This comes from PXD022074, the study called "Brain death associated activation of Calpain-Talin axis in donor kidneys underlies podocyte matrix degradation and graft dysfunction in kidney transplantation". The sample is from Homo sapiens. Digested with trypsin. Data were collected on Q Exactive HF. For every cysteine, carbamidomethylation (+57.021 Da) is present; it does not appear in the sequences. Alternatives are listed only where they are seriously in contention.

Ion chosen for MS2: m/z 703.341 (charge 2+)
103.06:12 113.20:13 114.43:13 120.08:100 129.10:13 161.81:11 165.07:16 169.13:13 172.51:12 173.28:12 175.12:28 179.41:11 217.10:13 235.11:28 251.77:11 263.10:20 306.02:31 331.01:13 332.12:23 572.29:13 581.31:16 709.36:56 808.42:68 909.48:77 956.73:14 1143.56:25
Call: FDSFTVQYKDR (high)
Mods: none
Calculated mass: 1404.6674 Da
Matched intensity: 65%
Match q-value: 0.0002
Protein: Tenascin-X (TNXB, P22105)
Precursor neutral mass: 1404.667 Da
Order taken from the database: F1-D2, S3-F4, Y8-D10
Labelled peaks: y1 at 175.12 | y4 at 581.31 | y5 at 709.36 | y6 at 808.42 | y7 at 909.48 | y9^2 at 572.29 | b2 at 263.10 | b3-H2O at 332.12 | a2 at 235.11 | imm. F at 120.08